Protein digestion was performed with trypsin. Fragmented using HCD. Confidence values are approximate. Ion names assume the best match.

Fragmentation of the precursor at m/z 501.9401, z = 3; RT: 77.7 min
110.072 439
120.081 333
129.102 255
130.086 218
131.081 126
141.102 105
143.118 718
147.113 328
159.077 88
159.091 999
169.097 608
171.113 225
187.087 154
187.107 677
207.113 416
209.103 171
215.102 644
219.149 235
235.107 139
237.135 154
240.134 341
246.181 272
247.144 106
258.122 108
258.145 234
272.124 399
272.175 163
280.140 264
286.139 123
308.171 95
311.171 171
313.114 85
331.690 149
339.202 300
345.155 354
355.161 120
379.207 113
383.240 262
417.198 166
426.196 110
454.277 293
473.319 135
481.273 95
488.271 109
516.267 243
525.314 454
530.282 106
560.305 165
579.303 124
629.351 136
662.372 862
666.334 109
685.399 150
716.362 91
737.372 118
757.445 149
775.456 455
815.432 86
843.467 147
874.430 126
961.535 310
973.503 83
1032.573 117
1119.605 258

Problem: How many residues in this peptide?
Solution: 14 residues in total.

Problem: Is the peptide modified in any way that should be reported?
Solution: Nope.

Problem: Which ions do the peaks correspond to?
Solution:
mz,ion
147.113,y1 +K
246.181,y2 +V
383.240,y3 +H
454.277,y4 +A
525.314,y5 +A
662.372,y6 +H
331.690,y6^2+
775.456,y7 +I
961.535,y8 +W
481.273,y8^2+
1032.573,y9 +A
1119.605,y10 +S
560.305,y10^2+
215.102,b2 +VD
272.124,b3 +G
129.102,y1-H2O
130.086,y1-NH3
187.107,a2
131.081,int(SA-CO)
143.118,int(GI-CO)
159.077,int(SA)
171.113,int(GI)
209.103,int(HA)
237.135,int(HV)
240.134,int(GIS-H2O)
258.122,int(AW)
258.145,int(GIS)
280.140,int(HAA)
286.139,int(DGI)
308.171,int(AHV)
345.155,int(SAW)
379.207,int(AAHV)
417.198,int(HAAH)
110.072,Imm-H
159.091,Imm-W

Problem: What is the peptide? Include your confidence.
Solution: VDGISAWIHAAHVK
Assignment confidence: 0.99

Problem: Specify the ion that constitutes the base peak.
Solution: What appears at m/z 159.091 is Imm-W, namely the immonium ion of tryptophan.

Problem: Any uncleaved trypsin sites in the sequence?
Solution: Missed sites: 0.

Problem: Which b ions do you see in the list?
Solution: b2 and b3.